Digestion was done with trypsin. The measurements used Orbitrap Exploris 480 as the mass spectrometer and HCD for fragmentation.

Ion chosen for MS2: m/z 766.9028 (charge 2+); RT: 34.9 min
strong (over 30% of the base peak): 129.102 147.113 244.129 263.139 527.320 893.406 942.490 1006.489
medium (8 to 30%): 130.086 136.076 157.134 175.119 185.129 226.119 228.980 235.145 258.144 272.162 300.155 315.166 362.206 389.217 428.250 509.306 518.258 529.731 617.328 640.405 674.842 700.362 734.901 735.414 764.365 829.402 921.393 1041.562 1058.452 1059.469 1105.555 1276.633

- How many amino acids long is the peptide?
  Peptide length = 13 residues.

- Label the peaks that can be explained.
  y1 (147.113), y3 (389.217), y4 (518.258), y5 (617.328), y6 (764.365), y7 (893.406), y8 (1006.489), y9 (1105.555), y11++ (674.842), b2 (185.129), b3 (300.155), b4 (428.250), b5 (527.320), b6 (640.405), y1-H2O (129.102), y1-NH3 (130.086), y2-NH3 (258.144), y6-CH4SO (700.362), y7-CH4SO (829.402), y8-CH4SO (942.490), y9-CH4SO (1041.562), b5-H2O (509.306), a2 (157.134), a3 (272.162), prec-CH4SO++ (734.901), int. DK (244.129), int. ADK (315.166)

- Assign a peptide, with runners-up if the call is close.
  IADKVIEM(ox)VENQK - confident

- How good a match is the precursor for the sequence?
  Since the calculated m/z is 766.9031, the error works out to -0.4 ppm.

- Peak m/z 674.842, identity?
  For m/z 674.842, the assignment is y11++: the last 11 residues (DKVIEMVENQK), charge 2+.

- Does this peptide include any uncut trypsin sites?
  Yes, 1: after K4.